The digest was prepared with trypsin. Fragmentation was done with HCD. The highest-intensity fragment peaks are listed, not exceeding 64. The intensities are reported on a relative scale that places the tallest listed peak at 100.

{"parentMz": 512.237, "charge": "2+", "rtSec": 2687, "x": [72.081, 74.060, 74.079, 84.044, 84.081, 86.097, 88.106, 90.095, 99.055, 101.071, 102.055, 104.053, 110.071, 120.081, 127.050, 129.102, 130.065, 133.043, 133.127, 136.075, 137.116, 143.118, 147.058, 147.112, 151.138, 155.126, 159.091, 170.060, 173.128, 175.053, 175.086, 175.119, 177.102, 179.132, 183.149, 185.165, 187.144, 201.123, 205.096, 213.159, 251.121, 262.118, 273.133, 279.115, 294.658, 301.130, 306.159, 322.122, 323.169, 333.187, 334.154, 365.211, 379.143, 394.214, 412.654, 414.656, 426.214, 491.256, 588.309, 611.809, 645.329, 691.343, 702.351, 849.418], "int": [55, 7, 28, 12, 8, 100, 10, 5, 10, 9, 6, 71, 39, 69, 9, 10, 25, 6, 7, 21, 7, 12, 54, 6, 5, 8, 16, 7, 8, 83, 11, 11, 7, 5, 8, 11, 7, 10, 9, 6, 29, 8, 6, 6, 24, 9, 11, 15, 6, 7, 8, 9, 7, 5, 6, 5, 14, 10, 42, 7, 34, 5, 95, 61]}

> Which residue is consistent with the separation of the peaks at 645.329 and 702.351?
Delta = 57.022; match: glycine (G) (residue mass 57.021).

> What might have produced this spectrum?
[Carbamyl]-MFGGPGTASR, probability 0.99

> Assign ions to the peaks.
74.060 = Imm-T | 104.053 = Imm-M | 120.081 = Imm-F | 147.058 = a1 | 175.053 = b1 | 175.119 = y1 | 177.102 = internal FG-CO | 205.096 = internal FG | 262.118 = internal FGG | 294.658 = y6²⁺ | 322.122 = b2 | 323.169 = y7²⁺ | 333.187 = y3 | 379.143 = b3 | 491.256 = y5 | 588.309 = y6 | 645.329 = y7 | 702.351 = y8 | 849.418 = y9

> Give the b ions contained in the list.
b1, b2 and b3.